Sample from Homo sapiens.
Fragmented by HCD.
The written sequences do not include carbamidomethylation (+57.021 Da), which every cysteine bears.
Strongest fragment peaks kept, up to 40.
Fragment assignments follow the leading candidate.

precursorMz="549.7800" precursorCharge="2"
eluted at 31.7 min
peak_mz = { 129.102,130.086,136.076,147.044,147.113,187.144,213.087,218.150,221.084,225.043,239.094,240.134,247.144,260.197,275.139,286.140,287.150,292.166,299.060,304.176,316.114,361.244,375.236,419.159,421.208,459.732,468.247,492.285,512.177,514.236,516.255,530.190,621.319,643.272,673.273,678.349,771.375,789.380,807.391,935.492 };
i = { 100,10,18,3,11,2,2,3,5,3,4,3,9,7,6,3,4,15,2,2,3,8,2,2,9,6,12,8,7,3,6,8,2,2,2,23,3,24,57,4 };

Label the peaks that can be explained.
m/z 129.102: y1-18
m/z 130.086: y1-17
m/z 136.076: imm Y
m/z 147.113: y1
m/z 260.197: y2
m/z 275.139: b2-17
m/z 292.166: b2
m/z 316.114: internal-EGE
m/z 361.244: y3
m/z 419.159: internal-GEMT
m/z 421.208: b3
m/z 459.732: y8-17^2
m/z 468.247: y8^2
m/z 492.285: y4
m/z 678.349: y6
m/z 789.380: y7-18
m/z 807.391: y7
m/z 935.492: y8

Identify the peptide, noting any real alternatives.
YKEGEMTLK - very high, 99%